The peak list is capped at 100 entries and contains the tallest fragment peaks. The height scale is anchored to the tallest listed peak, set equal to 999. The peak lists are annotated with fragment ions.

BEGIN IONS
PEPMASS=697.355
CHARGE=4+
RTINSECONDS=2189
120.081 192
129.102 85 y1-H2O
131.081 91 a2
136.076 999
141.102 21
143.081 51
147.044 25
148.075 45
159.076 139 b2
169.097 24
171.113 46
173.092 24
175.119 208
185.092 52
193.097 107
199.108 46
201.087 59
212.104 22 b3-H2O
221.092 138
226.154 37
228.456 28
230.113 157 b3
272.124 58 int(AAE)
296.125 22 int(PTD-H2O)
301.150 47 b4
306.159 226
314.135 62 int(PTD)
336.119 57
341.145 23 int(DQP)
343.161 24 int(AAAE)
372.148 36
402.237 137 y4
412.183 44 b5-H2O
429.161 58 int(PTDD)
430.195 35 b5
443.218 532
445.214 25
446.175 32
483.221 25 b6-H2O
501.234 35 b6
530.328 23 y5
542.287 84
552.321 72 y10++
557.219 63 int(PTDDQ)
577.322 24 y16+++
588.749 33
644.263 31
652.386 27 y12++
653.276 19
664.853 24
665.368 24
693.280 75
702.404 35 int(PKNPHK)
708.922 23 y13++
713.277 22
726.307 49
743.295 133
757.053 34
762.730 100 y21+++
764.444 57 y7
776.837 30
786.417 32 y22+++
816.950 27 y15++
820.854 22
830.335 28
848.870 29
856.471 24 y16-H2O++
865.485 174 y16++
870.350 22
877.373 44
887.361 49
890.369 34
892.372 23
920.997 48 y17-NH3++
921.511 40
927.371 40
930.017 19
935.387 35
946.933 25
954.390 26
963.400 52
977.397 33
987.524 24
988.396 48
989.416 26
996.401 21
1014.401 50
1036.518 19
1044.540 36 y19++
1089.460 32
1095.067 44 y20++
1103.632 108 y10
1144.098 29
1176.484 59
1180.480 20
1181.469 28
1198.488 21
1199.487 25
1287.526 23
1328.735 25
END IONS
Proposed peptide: SAAAEAPTDDQPTDLSLPKNPHKPTGK (prob. 99%)
Modified residues: none
Chemical formula: C119H192N34O43
Calculated monoisotopic mass: 2785.3883 Da
Matched intensity: 30%
Backbone bonds with an ion: 15 of 26
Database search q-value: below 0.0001
Protein's organism: Homo sapiens
Neutral mass: 2785.391 Da

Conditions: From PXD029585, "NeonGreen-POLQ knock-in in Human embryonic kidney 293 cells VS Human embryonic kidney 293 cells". The sample was sourced from Homo sapiens. Nuclear extracts (5 mg) immunoprecipitated with mNeonGreen-Trap magnetic agarose beads, on-bead trypsin/LysC digestion, C18 StageTip desalting; label-free nanoLC-MS/MS on Orbitrap Exploris 480. Sample details: strain: HEK-293T; material: nuclear extract; extract: mNeonGreen-Trap immunoprecipitation. Digestion enzyme: trypsin. MS/MS on Orbitrap Exploris 480, fragmentation by HCD.